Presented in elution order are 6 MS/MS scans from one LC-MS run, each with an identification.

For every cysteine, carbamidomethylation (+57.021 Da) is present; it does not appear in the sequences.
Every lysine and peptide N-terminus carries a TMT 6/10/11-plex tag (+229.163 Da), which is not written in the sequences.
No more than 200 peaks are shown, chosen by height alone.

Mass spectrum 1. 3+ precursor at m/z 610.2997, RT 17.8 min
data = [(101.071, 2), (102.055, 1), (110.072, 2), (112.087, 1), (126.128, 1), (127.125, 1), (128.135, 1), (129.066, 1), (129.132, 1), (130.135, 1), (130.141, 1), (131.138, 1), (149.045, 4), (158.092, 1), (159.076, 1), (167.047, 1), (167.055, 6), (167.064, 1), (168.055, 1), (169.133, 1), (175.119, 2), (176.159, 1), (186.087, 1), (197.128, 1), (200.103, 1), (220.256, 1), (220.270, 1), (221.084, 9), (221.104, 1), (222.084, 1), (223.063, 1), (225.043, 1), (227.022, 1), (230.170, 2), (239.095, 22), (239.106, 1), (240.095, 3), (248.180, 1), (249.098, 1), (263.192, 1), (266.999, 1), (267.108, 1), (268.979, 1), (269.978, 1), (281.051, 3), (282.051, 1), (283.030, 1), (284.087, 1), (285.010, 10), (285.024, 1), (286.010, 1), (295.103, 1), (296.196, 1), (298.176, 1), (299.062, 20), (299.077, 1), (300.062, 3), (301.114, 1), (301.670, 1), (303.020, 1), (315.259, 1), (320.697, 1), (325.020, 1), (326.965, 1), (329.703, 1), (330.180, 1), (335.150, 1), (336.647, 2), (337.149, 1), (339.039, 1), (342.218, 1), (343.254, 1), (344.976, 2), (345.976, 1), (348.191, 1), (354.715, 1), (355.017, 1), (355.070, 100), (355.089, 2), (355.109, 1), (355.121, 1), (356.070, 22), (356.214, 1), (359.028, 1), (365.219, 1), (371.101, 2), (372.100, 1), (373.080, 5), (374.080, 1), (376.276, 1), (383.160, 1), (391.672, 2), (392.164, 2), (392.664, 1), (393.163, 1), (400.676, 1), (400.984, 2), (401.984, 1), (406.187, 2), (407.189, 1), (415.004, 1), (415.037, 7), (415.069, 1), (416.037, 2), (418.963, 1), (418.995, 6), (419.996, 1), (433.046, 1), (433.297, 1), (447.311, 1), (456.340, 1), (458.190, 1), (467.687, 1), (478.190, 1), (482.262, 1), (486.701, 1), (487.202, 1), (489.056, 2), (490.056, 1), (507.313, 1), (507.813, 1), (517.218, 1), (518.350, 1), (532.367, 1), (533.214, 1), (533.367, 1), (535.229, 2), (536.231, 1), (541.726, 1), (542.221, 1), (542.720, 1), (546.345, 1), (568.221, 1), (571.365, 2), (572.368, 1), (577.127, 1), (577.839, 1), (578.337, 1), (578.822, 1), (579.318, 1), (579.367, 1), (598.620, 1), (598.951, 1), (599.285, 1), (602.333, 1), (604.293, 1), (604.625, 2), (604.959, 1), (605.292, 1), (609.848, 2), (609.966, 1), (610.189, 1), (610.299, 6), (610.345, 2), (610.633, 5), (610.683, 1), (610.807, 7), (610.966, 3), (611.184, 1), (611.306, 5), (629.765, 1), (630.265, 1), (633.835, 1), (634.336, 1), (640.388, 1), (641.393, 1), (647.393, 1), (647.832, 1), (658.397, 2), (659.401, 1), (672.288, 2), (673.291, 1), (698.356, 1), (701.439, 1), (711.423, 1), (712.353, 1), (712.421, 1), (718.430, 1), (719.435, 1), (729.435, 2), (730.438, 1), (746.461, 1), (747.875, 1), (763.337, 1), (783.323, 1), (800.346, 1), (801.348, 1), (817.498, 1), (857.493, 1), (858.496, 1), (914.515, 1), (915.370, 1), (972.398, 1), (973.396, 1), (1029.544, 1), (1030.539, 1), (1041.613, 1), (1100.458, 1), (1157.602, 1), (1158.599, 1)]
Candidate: LLDSAQGDQHEACR
Estimated confidence: 0.90
Theoretical neutral mass: 1827.8737 Da | Matched intensity: 22% | Bonds covered: 13 of 13 | Neutral mass: 1827.877 Da
Peak annotations:
* 101.071 = Imm-Q
* 102.055 = Imm-E
* 110.072 = Imm-H
* 112.087 = Imm-R-NH3
* 126.128 = reporter
* 127.125 = reporter
* 128.135 = reporter
* 129.132 = reporter
* 130.135 = reporter
* 130.141 = reporter
* 131.138 = reporter
* 158.092 = y1-NH3+
* 175.119 = y1+
* 230.170 = whole tag
* 315.259 = a1+
* 335.150 = y2+
* 336.647 = y5++
* 337.149 = y5++ isotope
* 343.254 = b1+
* 391.672 = y6-H2O++
* 392.164 = y6-NH3++
* 392.664 = y6-NH3++ isotope
* 393.163 = y6-NH3++ 2nd isotope
* 400.676 = y6++
* 406.187 = y3+
* 407.189 = y3+ isotope
* 456.340 = b2+
* 458.190 = y7++
* 478.190 = y8-NH3++
* 486.701 = y8++
* 487.202 = y8++ isotope
* 517.218 = y4-H2O+
* 535.229 = y4+
* 536.231 = y4+ isotope
* 541.726 = y9-H2O++
* 542.221 = y9-NH3++
* 542.720 = y9-NH3++ isotope
* 571.365 = b3+
* 572.368 = b3+ isotope
* 604.293 = precursor-H2O+++
* 604.625 = precursor-NH3+++
* 604.959 = precursor-NH3+++ isotope
* 605.292 = precursor-NH3+++ 2nd isotope
* 610.299 = precursor+++
* 610.633 = precursor+++ isotope
* 610.966 = precursor+++ 2nd isotope
* 611.306 = precursor+++ 3rd isotope
* 629.765 = y11++
* 630.265 = y11++ isotope
* 640.388 = b4-H2O+
* 641.393 = b4-H2O+ isotope
* 647.832 = b10++
* 658.397 = b4+
* 659.401 = b4+ isotope
* 672.288 = y5+
* 673.291 = y5+ isotope
* 701.439 = a5+
* 711.423 = b5-H2O+
* 712.353 = b11++
* 712.421 = b5-H2O+ isotope
* 729.435 = b5+
* 730.438 = b5+ isotope
* 747.875 = b12++
* 783.323 = y6-NH3+
* 800.346 = y6+
* 801.348 = y6+ isotope
* 857.493 = b6+
* 858.496 = b6+ isotope
* 914.515 = b7+
* 915.370 = y7+
* 972.398 = y8+
* 973.396 = y8+ isotope
* 1029.544 = b8+
* 1030.539 = b8+ isotope
* 1100.458 = y9+
* 1157.602 = b9+
* 1158.599 = b9+ isotope

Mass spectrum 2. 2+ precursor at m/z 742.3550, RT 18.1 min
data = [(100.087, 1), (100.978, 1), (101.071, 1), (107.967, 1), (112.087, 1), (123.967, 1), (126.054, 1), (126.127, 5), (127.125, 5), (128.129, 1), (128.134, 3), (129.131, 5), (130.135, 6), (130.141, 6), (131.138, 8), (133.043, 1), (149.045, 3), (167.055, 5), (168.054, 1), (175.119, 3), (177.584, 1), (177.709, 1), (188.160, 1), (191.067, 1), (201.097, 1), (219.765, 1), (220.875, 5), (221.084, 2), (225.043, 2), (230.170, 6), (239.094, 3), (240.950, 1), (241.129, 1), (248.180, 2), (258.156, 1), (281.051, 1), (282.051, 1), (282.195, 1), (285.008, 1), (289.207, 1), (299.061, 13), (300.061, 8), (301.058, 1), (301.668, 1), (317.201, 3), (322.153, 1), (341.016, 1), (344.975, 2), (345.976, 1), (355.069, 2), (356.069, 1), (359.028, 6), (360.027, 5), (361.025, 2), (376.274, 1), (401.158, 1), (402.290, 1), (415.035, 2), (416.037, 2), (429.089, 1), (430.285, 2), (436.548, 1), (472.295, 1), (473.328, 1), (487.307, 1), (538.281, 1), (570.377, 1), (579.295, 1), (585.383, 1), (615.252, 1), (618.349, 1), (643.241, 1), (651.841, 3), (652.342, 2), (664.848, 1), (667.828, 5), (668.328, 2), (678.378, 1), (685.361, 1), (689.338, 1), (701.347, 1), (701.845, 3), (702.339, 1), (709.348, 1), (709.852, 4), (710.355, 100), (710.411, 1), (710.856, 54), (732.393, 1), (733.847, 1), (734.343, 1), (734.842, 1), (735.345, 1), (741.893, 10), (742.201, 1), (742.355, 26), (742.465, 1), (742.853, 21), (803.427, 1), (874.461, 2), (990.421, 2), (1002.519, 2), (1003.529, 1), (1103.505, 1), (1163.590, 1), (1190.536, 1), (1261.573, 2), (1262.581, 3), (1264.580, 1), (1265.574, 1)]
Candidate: SLGMNAAQCM(+15.99)R
Estimated confidence: 0.90
Theoretical neutral mass: 1482.6944 Da | Matched intensity: 66% | Bonds covered: 10 of 10 | Neutral mass: 1482.695 Da
Peak annotations:
* 101.071 = Imm-Q
* 112.087 = Imm-R-NH3
* 126.127 = reporter
* 127.125 = reporter
* 128.129 = reporter
* 128.134 = reporter
* 129.131 = reporter
* 130.135 = reporter
* 130.141 = reporter
* 131.138 = reporter
* 133.043 = Imm-C(cam)
* 175.119 = y1+
* 230.170 = whole tag
* 258.156 = y2-CH4SO+
* 289.207 = a1+
* 317.201 = b1+
* 322.153 = y2+
* 402.290 = a2+
* 430.285 = b2+
* 487.307 = b3+
* 618.349 = b4+
* 710.355 = precursor-CH4SO++
* 710.856 = precursor-CH4SO++ isotope
* 732.393 = b5+
* 733.847 = precursor-NH3++
* 734.343 = precursor-NH3++ isotope
* 742.355 = precursor++
* 742.853 = precursor++ isotope
* 803.427 = b6+
* 874.461 = b7+
* 990.421 = y9-CH4SO+
* 1002.519 = b8+
* 1003.529 = b8+ isotope
* 1103.505 = y10-CH4SO+

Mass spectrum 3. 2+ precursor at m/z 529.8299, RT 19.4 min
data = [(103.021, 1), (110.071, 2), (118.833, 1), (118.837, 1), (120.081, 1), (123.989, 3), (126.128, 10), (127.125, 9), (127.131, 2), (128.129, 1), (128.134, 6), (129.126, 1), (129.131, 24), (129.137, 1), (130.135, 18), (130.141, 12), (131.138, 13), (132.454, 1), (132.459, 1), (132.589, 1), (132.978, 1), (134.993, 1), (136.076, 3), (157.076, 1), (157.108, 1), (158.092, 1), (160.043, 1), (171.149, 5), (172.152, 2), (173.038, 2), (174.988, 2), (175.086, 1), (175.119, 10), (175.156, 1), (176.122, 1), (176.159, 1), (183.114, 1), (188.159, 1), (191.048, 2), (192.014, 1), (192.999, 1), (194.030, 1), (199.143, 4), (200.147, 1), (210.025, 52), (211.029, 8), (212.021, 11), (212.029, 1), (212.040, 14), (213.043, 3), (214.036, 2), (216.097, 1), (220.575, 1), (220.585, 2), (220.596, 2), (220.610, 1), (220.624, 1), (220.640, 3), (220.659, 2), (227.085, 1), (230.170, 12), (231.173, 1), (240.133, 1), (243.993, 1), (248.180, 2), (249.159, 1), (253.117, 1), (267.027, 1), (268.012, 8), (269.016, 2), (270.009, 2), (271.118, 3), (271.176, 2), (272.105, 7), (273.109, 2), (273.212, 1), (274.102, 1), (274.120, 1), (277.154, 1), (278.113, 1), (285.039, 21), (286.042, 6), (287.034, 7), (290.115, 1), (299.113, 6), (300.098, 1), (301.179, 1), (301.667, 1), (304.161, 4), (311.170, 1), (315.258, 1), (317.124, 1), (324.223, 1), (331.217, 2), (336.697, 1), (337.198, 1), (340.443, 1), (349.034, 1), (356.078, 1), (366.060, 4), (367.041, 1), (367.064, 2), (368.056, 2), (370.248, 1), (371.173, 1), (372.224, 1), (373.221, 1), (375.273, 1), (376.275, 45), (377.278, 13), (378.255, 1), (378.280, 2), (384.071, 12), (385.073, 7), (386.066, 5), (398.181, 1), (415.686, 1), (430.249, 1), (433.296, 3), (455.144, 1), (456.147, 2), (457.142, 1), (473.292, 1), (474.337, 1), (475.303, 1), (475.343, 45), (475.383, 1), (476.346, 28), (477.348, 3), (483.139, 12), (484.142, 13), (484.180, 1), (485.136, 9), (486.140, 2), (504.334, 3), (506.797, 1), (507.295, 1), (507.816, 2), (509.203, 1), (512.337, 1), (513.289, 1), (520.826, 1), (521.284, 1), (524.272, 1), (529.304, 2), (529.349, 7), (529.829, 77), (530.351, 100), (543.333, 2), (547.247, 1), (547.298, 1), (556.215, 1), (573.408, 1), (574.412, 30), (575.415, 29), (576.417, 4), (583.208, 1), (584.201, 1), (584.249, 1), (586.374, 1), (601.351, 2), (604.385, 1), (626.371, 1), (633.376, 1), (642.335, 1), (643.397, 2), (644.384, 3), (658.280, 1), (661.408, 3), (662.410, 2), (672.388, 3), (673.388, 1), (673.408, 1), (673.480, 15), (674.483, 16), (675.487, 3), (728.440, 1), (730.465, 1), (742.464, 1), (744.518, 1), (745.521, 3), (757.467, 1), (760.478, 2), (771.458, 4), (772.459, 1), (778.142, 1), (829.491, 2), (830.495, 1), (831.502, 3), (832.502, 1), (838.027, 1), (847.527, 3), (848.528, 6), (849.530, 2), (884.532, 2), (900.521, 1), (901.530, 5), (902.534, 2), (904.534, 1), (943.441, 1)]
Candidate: TAAQAVLR
Estimated confidence: 0.90
Theoretical neutral mass: 1057.6447 Da | Matched intensity: 23% | Bonds covered: 6 of 7 | Neutral mass: 1057.645 Da
Peak annotations:
* 126.128 = reporter
* 127.125 = reporter
* 127.131 = reporter
* 128.129 = reporter
* 128.134 = reporter
* 129.126 = reporter
* 129.131 = reporter
* 129.137 = reporter
* 130.135 = reporter
* 130.141 = reporter
* 131.138 = reporter
* 157.108 = y1-H2O+
* 158.092 = y1-NH3+
* 175.119 = y1+
* 176.122 = y1+ isotope
* 230.170 = whole tag
* 231.173 = whole tag isotope
* 271.176 = y2-NH3+
* 331.217 = b1+
* 370.248 = y3-NH3+
* 473.292 = b3+
* 520.826 = precursor-H2O++
* 529.829 = precursor++
* 586.374 = y5+
* 601.351 = b4+
* 672.388 = b5+
* 673.388 = b5+ isotope
* 728.440 = y7+
* 771.458 = b6+
* 772.459 = b6+ isotope
* 884.532 = b7+

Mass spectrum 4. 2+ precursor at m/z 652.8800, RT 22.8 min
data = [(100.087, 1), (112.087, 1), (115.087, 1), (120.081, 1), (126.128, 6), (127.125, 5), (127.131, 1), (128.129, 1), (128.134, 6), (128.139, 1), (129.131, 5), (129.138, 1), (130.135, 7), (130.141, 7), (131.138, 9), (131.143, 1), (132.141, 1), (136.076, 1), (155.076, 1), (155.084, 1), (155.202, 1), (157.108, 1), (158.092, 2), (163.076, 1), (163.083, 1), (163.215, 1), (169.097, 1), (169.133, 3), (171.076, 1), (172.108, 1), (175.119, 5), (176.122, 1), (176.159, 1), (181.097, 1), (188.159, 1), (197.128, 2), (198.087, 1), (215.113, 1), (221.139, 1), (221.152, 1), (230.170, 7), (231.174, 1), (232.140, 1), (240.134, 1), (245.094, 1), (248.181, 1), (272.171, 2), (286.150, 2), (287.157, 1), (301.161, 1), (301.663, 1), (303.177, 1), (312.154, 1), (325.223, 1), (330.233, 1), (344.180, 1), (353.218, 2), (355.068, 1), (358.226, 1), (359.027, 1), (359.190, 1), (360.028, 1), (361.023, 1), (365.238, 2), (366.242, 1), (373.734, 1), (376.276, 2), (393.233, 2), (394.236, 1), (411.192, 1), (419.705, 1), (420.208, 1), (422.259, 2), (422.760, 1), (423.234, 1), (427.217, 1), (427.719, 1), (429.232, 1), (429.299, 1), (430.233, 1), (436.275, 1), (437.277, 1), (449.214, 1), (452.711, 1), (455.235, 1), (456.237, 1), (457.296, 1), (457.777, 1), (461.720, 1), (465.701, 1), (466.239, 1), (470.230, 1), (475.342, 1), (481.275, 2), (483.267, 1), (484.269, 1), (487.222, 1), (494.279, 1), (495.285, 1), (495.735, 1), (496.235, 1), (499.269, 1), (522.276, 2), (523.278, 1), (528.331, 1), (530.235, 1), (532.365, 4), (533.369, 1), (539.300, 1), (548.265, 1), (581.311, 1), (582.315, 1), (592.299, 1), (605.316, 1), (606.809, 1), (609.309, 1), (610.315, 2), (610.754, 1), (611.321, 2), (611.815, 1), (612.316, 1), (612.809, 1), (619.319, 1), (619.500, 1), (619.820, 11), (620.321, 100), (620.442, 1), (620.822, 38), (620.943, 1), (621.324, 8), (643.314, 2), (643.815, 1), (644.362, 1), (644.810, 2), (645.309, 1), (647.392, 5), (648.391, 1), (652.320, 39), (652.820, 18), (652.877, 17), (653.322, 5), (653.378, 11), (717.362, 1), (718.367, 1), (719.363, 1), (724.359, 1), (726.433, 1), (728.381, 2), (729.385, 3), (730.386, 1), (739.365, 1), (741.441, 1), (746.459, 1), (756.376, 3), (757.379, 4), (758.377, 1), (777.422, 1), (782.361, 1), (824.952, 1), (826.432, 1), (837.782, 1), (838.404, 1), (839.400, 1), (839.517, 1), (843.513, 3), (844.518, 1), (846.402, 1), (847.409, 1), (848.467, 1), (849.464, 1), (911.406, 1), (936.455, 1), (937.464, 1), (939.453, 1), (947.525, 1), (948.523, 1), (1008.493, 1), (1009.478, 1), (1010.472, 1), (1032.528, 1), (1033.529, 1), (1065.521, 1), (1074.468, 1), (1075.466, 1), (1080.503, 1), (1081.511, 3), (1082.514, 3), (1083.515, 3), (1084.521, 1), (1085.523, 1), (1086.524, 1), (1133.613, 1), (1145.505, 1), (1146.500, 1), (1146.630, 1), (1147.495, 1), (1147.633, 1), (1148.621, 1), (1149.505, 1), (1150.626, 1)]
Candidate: QVAPTIYQR
Estimated confidence: 0.90
Theoretical neutral mass: 1303.7451 Da | Matched intensity: 23% | Bonds covered: 7 of 8 | Neutral mass: 1303.745 Da
Peak annotations:
* 112.087 = Imm-R-NH3
* 126.128 = reporter
* 127.125 = reporter
* 127.131 = reporter
* 128.129 = reporter
* 128.134 = reporter
* 128.139 = reporter
* 129.131 = reporter
* 129.138 = reporter
* 130.135 = reporter
* 130.141 = reporter
* 131.138 = reporter
* 131.143 = reporter
* 132.141 = reporter isotope
* 136.076 = Imm-Y
* 157.108 = y1-H2O+
* 158.092 = y1-NH3+
* 175.119 = y1+
* 176.122 = y1+ isotope
* 230.170 = whole tag
* 231.174 = whole tag isotope
* 286.150 = y2-NH3+
* 303.177 = y2+
* 330.233 = a1+
* 358.226 = b1+
* 429.299 = a2+
* 449.214 = y3-NH3+
* 457.296 = b2+
* 466.239 = y3+
* 528.331 = b3+
* 644.362 = precursor-NH3++
* 652.877 = precursor++
* 653.378 = precursor++ isotope
* 726.433 = b5+
* 777.422 = y6+
* 839.517 = b6+
* 848.467 = y7+
* 849.464 = y7+ isotope
* 947.525 = y8+
* 948.523 = y8+ isotope

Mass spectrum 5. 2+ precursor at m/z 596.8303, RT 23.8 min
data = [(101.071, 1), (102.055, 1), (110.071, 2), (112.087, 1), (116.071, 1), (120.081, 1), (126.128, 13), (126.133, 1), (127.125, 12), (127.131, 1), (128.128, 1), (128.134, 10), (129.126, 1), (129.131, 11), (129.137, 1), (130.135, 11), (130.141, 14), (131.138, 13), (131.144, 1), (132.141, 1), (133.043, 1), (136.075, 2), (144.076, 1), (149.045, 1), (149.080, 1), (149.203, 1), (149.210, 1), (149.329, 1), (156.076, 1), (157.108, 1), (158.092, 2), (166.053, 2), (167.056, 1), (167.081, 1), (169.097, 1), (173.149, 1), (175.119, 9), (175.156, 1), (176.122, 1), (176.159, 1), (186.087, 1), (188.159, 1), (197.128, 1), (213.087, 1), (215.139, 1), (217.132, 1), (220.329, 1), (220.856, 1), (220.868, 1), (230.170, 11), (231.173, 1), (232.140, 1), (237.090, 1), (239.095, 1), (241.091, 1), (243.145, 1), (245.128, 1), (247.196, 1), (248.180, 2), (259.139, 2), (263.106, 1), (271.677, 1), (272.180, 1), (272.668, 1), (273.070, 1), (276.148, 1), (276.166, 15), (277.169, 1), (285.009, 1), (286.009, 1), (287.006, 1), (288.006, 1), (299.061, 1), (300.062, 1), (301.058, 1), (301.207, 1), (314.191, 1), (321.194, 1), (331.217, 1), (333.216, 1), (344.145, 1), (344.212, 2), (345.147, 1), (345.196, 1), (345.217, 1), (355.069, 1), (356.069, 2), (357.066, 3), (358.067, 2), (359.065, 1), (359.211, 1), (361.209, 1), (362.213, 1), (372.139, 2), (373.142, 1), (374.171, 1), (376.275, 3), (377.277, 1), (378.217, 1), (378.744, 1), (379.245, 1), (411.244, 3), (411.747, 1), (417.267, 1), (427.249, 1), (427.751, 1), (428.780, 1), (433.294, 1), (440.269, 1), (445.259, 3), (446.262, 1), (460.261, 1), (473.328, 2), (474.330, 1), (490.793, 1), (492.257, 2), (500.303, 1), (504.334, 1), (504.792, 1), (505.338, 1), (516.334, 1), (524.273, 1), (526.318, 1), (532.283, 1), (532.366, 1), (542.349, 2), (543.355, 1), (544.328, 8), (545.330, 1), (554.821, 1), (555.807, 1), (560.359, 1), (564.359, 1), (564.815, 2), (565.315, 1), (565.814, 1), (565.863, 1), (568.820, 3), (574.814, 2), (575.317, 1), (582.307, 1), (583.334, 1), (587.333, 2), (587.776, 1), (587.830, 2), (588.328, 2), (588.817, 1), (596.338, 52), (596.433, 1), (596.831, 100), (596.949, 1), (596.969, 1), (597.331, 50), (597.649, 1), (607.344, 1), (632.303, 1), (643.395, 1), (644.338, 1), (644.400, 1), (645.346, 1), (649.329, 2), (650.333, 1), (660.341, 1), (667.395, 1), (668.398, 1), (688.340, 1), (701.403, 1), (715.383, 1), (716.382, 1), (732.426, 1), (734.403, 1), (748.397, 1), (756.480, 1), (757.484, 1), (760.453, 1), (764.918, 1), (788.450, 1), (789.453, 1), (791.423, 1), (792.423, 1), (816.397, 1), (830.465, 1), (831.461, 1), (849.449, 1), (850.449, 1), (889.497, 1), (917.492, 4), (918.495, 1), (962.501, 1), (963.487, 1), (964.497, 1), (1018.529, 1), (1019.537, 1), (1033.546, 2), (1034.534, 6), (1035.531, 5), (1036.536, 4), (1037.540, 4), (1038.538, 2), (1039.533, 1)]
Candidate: NTVPFETR
Estimated confidence: 0.99
Theoretical neutral mass: 1191.6451 Da | Matched intensity: 61% | Bonds covered: 6 of 7 | Neutral mass: 1191.646 Da
Peak annotations:
* 102.055 = Imm-E
* 112.087 = Imm-R-NH3
* 120.081 = Imm-F
* 126.128 = reporter
* 126.133 = reporter
* 127.125 = reporter
* 127.131 = reporter
* 128.128 = reporter
* 128.134 = reporter
* 129.126 = reporter
* 129.131 = reporter
* 129.137 = reporter
* 130.135 = reporter
* 130.141 = reporter
* 131.138 = reporter
* 131.144 = reporter
* 132.141 = reporter isotope
* 157.108 = y1-H2O+
* 158.092 = y1-NH3+
* 175.119 = y1+
* 176.122 = y1+ isotope
* 230.170 = whole tag
* 231.173 = whole tag isotope
* 259.139 = y2-NH3+
* 276.166 = y2+
* 277.169 = y2+ isotope
* 344.212 = b1+
* 345.217 = b1+ isotope
* 374.171 = PFE internal
* 417.267 = a2+
* 427.249 = b2-H2O+
* 445.259 = b2+
* 446.262 = b2+ isotope
* 516.334 = a3+
* 526.318 = b3-H2O+
* 544.328 = b3+
* 545.330 = b3+ isotope
* 596.831 = precursor++
* 597.331 = precursor++ isotope
* 632.303 = y5-NH3+
* 649.329 = y5+
* 650.333 = y5+ isotope
* 748.397 = y6+
* 760.453 = a5+
* 788.450 = b5+
* 789.453 = b5+ isotope
* 849.449 = y7+
* 850.449 = y7+ isotope
* 889.497 = a6+
* 917.492 = b6+
* 918.495 = b6+ isotope
* 1018.529 = b7+
* 1019.537 = b7+ isotope

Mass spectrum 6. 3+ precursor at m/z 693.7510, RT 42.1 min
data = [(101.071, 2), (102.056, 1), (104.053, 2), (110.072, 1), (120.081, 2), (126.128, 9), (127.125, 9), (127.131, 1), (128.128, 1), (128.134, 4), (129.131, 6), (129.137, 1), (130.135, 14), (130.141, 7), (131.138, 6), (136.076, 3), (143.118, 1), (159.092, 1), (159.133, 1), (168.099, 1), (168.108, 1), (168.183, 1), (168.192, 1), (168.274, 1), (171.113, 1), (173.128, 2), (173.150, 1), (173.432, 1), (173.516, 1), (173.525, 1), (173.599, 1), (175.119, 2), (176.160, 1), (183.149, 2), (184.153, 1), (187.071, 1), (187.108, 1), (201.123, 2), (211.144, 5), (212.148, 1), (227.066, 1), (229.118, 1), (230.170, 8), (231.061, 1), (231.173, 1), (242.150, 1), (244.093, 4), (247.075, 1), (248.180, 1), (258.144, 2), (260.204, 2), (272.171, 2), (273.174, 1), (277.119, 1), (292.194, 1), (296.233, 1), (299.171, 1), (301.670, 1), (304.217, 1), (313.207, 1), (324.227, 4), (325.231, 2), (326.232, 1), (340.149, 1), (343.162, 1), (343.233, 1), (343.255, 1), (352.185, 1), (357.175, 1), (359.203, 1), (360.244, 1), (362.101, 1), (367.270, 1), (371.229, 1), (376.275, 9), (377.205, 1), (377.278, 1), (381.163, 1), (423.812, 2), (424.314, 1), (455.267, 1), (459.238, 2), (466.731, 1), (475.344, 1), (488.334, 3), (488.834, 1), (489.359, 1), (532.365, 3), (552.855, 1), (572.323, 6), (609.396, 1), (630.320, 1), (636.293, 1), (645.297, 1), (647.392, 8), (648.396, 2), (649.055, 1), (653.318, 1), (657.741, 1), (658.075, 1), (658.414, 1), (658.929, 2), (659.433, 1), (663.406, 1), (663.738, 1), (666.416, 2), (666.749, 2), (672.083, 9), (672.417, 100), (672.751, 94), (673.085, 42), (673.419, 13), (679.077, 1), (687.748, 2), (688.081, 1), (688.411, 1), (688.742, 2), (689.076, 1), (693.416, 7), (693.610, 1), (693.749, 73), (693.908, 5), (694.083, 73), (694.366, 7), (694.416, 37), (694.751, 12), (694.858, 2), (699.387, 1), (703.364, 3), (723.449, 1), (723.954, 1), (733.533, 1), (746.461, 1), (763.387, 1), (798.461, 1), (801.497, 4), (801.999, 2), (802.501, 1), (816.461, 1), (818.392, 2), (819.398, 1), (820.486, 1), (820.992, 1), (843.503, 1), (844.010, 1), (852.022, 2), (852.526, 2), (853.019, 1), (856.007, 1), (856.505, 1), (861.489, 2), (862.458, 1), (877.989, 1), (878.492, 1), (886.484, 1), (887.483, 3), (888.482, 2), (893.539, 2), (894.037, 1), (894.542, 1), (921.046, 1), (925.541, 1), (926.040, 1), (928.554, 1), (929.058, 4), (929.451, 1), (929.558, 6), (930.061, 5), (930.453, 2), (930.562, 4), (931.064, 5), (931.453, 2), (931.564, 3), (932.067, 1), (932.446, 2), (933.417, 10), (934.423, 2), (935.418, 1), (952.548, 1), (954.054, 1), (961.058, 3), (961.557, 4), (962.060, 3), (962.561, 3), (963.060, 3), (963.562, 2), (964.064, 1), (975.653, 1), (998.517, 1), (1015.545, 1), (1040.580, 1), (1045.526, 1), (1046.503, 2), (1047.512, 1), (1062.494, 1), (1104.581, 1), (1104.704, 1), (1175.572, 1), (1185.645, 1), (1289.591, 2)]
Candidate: M(+15.99)TGVEVLEEIKK
Estimated confidence: 0.90
Theoretical neutral mass: 2078.2266 Da | Matched intensity: 70% | Bonds covered: 10 of 11 | Neutral mass: 2078.231 Da
Peak annotations:
* 102.056 = Imm-E
* 104.053 = Imm-M
* 126.128 = reporter
* 127.125 = reporter
* 127.131 = reporter
* 128.128 = reporter
* 128.134 = reporter
* 129.131 = reporter
* 129.137 = reporter
* 130.135 = reporter
* 130.141 = reporter
* 131.138 = reporter
* 230.170 = whole tag
* 231.173 = whole tag isotope
* 367.270 = y2++
* 376.275 = y1+
* 377.205 = b1+
* 377.278 = y1+ isotope
* 423.812 = y3++
* 424.314 = y3++ isotope
* 488.334 = y4++
* 488.834 = y4++ isotope
* 552.855 = y5++
* 609.396 = y6++
* 658.929 = y7++
* 659.433 = y7++ isotope
* 672.417 = precursor-CH4SO+++
* 672.751 = precursor-CH4SO+++ isotope
* 673.085 = precursor-CH4SO+++ 2nd isotope
* 673.419 = precursor-CH4SO+++ 3rd isotope
* 687.748 = precursor-H2O+++
* 688.081 = precursor-H2O+++ isotope
* 688.411 = precursor-H2O+++ 2nd isotope
* 688.742 = precursor-H2O+++ 3rd isotope
* 693.749 = precursor+++
* 694.083 = precursor+++ isotope
* 694.416 = precursor+++ 2nd isotope
* 694.751 = precursor+++ 3rd isotope
* 699.387 = b5-CH4SO+
* 723.449 = y8++
* 723.954 = y8++ isotope
* 733.533 = y2+
* 763.387 = b5+
* 798.461 = b6-CH4SO+
* 801.497 = y10++
* 801.999 = y10++ isotope
* 802.501 = y10++ 2nd isotope
* 843.503 = y11-NH3++
* 844.010 = y11-NH3++ isotope
* 852.022 = y11++
* 852.526 = y11++ isotope
* 862.458 = b6+
* 975.653 = y4+
* 1040.580 = b8-CH4SO+
* 1104.581 = b8+
* 1104.704 = y5+

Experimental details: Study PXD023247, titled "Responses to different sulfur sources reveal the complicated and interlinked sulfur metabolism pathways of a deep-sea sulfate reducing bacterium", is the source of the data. The sample originates from Oceanidesulfovibrio marinus. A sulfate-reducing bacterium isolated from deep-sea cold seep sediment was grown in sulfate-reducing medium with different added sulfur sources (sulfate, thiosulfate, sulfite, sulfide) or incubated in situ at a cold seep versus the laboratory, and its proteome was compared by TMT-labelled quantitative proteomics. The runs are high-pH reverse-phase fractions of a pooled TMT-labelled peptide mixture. Experimental condition: run type: fraction series; strain: CS1; material: cells. Protease used: trypsin. Mass spectrometer Q Exactive Plus, fragmentation HCD.